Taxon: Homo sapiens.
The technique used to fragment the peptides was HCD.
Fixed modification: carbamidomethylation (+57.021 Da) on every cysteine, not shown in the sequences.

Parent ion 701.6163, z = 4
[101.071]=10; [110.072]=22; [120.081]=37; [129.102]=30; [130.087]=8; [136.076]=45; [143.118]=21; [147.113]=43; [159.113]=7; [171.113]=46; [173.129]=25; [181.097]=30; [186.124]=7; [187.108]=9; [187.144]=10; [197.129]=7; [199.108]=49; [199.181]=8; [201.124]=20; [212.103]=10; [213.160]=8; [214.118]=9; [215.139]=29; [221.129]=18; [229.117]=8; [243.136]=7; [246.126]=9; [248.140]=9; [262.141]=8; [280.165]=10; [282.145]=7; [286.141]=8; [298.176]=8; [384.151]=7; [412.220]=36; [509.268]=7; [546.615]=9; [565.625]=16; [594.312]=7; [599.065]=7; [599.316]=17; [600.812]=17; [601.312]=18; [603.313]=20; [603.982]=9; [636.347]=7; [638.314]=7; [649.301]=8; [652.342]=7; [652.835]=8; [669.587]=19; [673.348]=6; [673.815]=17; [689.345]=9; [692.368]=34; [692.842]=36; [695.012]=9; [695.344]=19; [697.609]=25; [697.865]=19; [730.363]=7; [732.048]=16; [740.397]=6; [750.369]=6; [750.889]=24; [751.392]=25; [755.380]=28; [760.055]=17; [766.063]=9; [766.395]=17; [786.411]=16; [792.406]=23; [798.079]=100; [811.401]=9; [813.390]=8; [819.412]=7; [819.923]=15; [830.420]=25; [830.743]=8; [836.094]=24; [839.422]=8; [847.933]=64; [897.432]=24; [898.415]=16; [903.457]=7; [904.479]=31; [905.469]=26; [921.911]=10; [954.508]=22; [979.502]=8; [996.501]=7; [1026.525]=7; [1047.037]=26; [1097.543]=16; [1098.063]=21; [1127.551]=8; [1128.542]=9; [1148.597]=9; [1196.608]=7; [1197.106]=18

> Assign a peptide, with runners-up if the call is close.
1. PTVNPTTGEVIGHVAEGDRADVDRAVK, almost certain

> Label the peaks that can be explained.
798.079 [y23+++]; 847.933 [y16++]; 199.108 [b2+]; 171.113 [a2+]; 147.113 [y1+]; 412.220 [b4+]; 692.842 [y13-NH3++]; 904.479 [y17++]; 129.102 [y1-H2O+]; 181.097 [b2-H2O+]; 1047.037 [y20++]; 751.392 [y14++ 13C]; 173.129 [int TV-CO]; 830.420 [b17++]; 897.432 [b9+]; 836.094 [y24+++]; 750.889 [y14++]; 110.072 [immonium H]; 201.124 [int TV]; 603.313 [y17+++]; 601.312 [y11++]; 1197.106 [y23++ 13C]; 1097.543 [y21++]; 732.048 [y21+++]; 565.625 [y16+++]; 280.165 [b3-H2O+]; 212.103 [int NP]; 214.118 [int VN]; 1148.597 [b12-H2O+]; 546.615 [y15+++]; 130.087 [y1-NH3+]; 298.176 [b3+]; 286.141 [int GEV]; 229.117 [int EV]; 839.422 [y16-NH3++]; 213.160 [int VI]; 996.501 [b10+]; 819.412 [y15++]; 186.124 [int VN-CO]; 1196.608 [y23++]; 652.342 [b13++]; 636.347 [y18+++]; 509.268 [b5+]; 159.113 [y3++]; 750.369 [b8-H2O+]